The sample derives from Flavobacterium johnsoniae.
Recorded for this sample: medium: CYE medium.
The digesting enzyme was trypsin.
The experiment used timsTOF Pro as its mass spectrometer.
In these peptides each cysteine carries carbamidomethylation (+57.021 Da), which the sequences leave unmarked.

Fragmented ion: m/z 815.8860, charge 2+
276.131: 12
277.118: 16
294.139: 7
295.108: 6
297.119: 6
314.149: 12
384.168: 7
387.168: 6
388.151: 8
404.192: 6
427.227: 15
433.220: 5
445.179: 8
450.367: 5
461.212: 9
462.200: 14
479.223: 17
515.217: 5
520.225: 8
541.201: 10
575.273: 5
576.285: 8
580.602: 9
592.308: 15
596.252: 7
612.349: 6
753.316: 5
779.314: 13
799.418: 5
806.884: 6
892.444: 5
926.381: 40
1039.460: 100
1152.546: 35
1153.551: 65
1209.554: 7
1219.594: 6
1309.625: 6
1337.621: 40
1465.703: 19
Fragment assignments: y2-18 at 276.131; y2-17 at 277.118; y3-18 at 404.192; internal IGQQ at 427.227; y4-18 at 461.212; y4-17 at 462.200; y4 at 479.223; b5 at 541.201; y5-17 at 575.273; y5 at 592.308; b7 at 779.314; parent-18^2 at 806.884; b8 at 926.381; b9 at 1039.460; b10 at 1152.546; b11 at 1209.554; y10 at 1219.594; a12 at 1309.625; b12 at 1337.621; b13 at 1465.703
Putative peptide: AN[Ammonia-loss]GWETHFIIGQQF
Assignment confidence: likely
Precursor neutral mass: 1629.757 Da